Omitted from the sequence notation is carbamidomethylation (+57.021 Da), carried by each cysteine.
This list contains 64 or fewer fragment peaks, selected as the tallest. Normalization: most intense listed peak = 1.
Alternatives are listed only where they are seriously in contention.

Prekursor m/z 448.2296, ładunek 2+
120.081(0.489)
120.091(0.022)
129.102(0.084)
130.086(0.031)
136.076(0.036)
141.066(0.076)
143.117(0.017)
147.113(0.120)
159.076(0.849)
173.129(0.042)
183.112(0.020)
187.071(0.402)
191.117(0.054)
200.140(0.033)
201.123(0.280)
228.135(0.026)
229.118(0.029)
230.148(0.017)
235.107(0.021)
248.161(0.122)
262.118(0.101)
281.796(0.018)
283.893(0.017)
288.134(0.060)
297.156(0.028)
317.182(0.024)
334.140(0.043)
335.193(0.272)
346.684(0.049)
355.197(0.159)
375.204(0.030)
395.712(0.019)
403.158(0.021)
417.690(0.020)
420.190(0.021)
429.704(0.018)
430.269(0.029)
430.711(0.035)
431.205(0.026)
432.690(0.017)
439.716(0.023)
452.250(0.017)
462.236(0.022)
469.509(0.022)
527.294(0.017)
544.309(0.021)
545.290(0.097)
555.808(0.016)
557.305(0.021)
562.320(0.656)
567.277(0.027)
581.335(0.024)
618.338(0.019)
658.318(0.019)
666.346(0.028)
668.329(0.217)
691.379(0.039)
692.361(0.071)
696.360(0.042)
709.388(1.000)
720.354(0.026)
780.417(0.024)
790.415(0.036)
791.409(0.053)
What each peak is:
147.113: y1 +K
248.161: y2 +T
335.193: y3 +S
562.320: y5 +NL
709.388: y6 +F
355.197: y6(2+)
187.071: b2 +DA
334.140: b3 +F
129.102: y1-H2O
130.086: y1-NH3
230.148: y2-H2O
317.182: y3-H2O
430.269: y4-H2O
544.309: y5-H2O
545.290: y5-NH3
691.379: y6-H2O
692.361: y6-NH3
346.684: y6-NH3(2+)
159.076: a2
439.716: precursor-NH3(2+)
173.129: internal LS-CO
183.112: internal LS-H2O
200.140: internal NL-CO
201.123: internal LS
228.135: internal NL
262.118: internal FN
375.204: internal FNL
462.236: internal FNLS
120.081: immonium F
Best hit: DAFNLSTK - very strong, 99%
Modifications: none
Molecular formula: C39H62N10O14
Calculated monoisotopic mass: 894.4447 Da
Intensity explained: 82%
Backbone bonds with an ion: 5 of 7
Order taken from the database: D1-A2, N4-L5

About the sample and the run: The sample: run type: standard. Acquired with HCD fragmentation. Sample: chemically synthesised peptides.